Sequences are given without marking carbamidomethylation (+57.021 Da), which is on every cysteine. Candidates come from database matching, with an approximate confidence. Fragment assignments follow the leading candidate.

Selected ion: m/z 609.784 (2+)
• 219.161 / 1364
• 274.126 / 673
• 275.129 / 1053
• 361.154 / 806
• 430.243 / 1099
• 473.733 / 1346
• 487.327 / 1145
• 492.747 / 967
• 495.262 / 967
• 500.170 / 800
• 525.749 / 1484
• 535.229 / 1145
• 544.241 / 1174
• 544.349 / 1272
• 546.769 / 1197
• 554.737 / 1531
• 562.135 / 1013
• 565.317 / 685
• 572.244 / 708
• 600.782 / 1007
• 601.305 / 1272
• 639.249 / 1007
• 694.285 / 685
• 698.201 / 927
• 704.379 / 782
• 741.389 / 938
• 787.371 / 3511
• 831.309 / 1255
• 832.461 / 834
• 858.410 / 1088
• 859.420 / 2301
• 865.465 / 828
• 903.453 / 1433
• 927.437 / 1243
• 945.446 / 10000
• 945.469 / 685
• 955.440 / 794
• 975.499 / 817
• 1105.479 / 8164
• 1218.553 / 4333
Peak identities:
274.126,b2
361.154,b3
487.327,y5
544.241,y10-H2O^2
544.349,y6
562.135,int CSAY(ph)
600.782,p-H2O^2
787.371,y7
831.309,b7
858.410,y8
927.437,y9-H2O
945.446,y9
1105.479,y10
Sequence: LCSAY(ph)GVVAAK [0.99]
Modified residues: phosphorylation on Y5; Theoretical neutral mass: 1217.5516 Da; Explained intensity: 50%; Backbone bonds with an ion: 7 of 10; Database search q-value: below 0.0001; Protein match: Probable JmjC domain-containing histone demethylation protein 2C (JMJD1C, Q15652); Location: 2316-2326; Organism: Homo sapiens; Observed mass: 1217.553 Da

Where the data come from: Taxonomy: Homo sapiens. enzyme=trypsin.